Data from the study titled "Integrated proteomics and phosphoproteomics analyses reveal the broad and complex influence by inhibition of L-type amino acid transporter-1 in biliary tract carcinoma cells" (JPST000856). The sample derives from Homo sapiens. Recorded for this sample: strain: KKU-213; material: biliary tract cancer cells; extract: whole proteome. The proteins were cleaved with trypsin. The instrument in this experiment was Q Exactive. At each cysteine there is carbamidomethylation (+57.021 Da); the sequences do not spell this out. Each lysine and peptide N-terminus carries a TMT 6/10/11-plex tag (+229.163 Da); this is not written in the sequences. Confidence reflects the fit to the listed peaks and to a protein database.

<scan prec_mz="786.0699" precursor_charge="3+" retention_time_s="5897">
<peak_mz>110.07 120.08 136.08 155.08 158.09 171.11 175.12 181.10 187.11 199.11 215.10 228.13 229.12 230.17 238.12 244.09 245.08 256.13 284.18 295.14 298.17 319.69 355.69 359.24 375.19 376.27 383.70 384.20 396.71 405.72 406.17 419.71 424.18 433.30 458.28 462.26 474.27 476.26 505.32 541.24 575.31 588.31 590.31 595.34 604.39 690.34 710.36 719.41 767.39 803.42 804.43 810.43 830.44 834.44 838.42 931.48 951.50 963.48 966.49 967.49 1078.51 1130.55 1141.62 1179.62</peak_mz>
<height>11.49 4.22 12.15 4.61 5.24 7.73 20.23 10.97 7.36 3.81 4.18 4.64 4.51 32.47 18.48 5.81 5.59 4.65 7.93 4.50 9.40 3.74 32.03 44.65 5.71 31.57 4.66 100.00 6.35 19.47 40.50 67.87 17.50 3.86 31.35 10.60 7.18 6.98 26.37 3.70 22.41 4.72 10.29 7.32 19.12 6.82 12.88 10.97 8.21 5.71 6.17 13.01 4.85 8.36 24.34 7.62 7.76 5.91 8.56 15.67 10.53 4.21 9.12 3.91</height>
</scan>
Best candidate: LDHDGAILDVDEDDVEK
How sure: firm, 99%
Modifications: only the fixed ones | Formula: C95[13C]8H164N22[15N]2O38 | Mass error: +1.3 ppm | Intensity explained: 59% | Taxon: Homo sapiens | Residues whose order the peaks leave open: L1-D2, L8-D9
Ions assigned: 384.20 is b(5)++, 419.71 is b(6)++, 230.17 is intact tag, 355.69 is b(4)++, 376.27 is y(1), 458.28 is b(2), 505.32 is y(2), 838.42 is b(6), 604.39 is y(3), 810.43 is a(6), 710.36 is b(4), 110.07 is immonium H, 719.41 is y(4), 1078.51 is y(7), 590.31 is b(9)++, 298.17 is b(3)++, 834.44 is y(5), 767.39 is b(5), 951.50 is b(7), 187.11 is internal-DV-CO, 595.34 is b(3), 476.26 is b(7)++, 963.48 is y(6), 244.09 is internal-DGA, 375.19 is b(5)-H2O++, 245.08 is internal-DE, 229.12 is internal-LD, 215.10 is internal-DV, 1179.62 is b(9)